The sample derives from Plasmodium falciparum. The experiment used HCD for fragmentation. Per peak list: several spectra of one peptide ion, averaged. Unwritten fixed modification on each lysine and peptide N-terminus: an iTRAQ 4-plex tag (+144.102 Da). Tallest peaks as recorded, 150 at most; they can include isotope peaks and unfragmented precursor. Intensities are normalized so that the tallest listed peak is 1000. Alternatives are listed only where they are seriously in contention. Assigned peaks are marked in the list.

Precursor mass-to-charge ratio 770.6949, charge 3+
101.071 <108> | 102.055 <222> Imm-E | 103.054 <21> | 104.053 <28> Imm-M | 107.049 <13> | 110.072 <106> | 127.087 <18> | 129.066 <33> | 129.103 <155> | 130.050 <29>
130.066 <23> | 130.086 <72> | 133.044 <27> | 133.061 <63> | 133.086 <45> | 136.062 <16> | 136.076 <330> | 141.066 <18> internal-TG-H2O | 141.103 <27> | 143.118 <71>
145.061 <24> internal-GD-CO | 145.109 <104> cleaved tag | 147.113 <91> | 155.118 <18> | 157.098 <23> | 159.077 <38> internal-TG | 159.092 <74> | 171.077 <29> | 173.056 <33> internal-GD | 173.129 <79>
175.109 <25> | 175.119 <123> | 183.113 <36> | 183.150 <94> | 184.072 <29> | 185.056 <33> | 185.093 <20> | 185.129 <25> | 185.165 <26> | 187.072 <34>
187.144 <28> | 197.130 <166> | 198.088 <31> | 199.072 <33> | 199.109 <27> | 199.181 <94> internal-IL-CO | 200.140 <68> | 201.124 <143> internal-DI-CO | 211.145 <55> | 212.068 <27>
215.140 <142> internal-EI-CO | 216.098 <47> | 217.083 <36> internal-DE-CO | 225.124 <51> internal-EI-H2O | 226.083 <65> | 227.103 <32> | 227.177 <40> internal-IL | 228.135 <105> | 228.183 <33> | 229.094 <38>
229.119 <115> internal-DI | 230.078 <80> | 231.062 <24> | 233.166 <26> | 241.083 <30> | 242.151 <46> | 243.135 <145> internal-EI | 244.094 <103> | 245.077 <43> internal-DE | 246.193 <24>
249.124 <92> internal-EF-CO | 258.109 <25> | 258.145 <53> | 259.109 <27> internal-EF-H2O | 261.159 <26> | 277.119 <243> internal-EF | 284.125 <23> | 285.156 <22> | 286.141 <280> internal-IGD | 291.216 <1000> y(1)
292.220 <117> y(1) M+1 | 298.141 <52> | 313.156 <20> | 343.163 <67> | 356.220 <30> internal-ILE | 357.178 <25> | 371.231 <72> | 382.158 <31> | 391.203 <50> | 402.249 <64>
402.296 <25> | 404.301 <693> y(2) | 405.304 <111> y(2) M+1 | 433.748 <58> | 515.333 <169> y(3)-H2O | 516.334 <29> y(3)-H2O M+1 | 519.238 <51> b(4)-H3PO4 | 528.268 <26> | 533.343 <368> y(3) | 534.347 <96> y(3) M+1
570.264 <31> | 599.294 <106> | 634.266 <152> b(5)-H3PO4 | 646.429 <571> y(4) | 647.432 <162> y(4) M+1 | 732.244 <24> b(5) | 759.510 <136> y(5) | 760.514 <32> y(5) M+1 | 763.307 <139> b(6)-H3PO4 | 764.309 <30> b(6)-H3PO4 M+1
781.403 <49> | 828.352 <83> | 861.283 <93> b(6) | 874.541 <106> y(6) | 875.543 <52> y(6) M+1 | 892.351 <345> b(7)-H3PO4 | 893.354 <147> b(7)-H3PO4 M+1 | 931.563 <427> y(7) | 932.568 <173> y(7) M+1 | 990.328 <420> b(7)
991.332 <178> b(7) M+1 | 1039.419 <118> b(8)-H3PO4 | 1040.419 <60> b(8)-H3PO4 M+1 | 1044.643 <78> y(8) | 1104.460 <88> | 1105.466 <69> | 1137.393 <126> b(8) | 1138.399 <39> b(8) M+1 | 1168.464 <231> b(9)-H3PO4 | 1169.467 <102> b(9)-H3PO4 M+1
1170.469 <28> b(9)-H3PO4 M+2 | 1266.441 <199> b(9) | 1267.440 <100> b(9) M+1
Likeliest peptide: M[Oxidation]TGS[Phospho]DEEFEIGDILEIK, 80%; or M[Oxidation]T[Phospho]GSDEEFEIGDILEIK, 15%
The doubt is over which residue is modified.